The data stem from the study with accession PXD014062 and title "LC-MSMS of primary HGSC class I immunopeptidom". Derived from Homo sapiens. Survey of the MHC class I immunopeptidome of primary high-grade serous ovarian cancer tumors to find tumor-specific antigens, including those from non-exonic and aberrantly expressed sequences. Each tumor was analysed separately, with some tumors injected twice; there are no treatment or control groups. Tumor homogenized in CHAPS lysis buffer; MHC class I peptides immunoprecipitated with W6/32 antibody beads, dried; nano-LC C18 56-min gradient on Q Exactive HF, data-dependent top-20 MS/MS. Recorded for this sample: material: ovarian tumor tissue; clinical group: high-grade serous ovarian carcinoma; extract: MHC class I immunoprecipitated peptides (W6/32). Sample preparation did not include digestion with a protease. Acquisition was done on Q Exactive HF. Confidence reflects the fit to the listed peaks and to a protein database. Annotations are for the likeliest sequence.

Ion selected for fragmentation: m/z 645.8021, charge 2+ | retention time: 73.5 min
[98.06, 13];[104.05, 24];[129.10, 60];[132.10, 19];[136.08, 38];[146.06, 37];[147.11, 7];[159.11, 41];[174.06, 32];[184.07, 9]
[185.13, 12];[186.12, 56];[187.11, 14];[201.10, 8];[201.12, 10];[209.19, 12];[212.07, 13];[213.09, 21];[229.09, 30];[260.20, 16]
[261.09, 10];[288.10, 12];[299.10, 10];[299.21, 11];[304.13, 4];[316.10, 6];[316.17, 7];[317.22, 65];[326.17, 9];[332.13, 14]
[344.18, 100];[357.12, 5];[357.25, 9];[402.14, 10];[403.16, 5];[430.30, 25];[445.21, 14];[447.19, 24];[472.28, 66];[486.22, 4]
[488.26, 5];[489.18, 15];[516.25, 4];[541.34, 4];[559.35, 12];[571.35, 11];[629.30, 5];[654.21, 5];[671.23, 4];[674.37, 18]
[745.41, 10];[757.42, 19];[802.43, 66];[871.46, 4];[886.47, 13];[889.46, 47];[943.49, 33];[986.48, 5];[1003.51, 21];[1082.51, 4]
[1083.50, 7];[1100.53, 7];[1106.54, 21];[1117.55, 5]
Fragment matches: 104.05 -> imm. M | 132.10 -> y1 | 146.06 -> a1 | 174.06 -> b1 | 260.20 -> y2 | 288.10 -> b2 | 299.21 -> y3-H2O | 317.22 -> y3 | 402.14 -> b3 | 430.30 -> y4 | 489.18 -> b4 | 541.34 -> y5-H2O | 559.35 -> y5 | 674.37 -> y6 | 745.41 -> y7 | 802.43 -> y8 | 871.46 -> y9-H2O | 889.46 -> y9 | 986.48 -> y10-NH3 | 1003.51 -> y10 | 1100.53 -> y11-NH3 | 1117.55 -> y11
Interpretation: [+42.0106]-MNNSGADEIGKL
Match confidence: confident, 99%
Modifications: acetylation on the N-terminus; Chemical formula: C52H87N15O21S; Calculated monoisotopic mass: 1289.5922 Da; Error: -2.0 ppm; Backbone bonds with an ion: 11 of 11; Organism: Homo sapiens; Observed mass: 1289.590 Da; Order not shown by the fragments: none